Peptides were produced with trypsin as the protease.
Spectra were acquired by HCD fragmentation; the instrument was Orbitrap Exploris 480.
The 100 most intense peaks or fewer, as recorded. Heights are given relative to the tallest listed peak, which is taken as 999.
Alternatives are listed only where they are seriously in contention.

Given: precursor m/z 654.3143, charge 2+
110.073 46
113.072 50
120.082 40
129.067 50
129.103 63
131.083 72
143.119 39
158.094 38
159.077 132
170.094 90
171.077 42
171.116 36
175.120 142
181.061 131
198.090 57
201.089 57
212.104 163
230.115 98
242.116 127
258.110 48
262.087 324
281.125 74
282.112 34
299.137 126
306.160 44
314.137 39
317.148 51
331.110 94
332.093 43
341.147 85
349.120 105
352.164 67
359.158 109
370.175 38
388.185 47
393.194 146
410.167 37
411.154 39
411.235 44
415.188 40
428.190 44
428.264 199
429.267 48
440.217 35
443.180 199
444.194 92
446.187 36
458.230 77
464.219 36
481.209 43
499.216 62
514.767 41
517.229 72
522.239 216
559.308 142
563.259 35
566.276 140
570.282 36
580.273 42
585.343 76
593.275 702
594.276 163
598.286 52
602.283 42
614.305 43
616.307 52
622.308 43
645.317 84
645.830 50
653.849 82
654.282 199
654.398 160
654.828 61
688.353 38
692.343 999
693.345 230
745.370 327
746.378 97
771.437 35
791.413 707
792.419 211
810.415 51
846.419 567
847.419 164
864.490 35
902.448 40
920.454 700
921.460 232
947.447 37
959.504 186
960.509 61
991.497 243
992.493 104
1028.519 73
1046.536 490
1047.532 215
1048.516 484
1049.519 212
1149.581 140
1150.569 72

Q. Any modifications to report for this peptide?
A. Modifications to report: none.

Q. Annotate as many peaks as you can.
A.
175.120: y1
306.160: y2
393.194: y3
522.239: y4
593.275: y5
692.343: y6
791.413: y7
920.454: y8
991.497: y9
1048.516: y10
159.077: b2
317.148: b4
388.185: b5
517.229: b6
158.094: y1-NH3
902.448: y8-H2O
566.276: y11-H2O 2+
242.116: b3-H2O
299.137: b4-H2O
370.175: b5-H2O
499.216: b6-H2O
598.286: b7-H2O
131.083: a2
645.317: parent-H2O 2+
129.067: int GA
143.119: int VA-CO
171.116: int VA
201.089: int AE
212.104: int TGA-H2O
230.115: int TGA
258.110: int GAE
359.158: int TGAE
594.276: y5 isotope
693.345: y6 isotope
792.419: y7 isotope
921.460: y8 isotope
992.493: y9 isotope
1049.519: y10 isotope

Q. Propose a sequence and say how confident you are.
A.
1. ASTGAEVVAESMR: 90%

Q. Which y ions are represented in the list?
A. y1, y2, y3, y4, y5, y6, y7, y8, y9 and y10.

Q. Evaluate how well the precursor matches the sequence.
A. With a calculated m/z of 654.3166, the error comes to -3.6 ppm.

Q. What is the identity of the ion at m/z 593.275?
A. For m/z 593.275, the assignment is y5: the last 5 residues (AESMR), charge 1+.

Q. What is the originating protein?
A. Chemotaxis protein (C3Y92_16585, A0A4P6HNF8, Solidesulfovibrio carbinolicus), residues 467 to 479.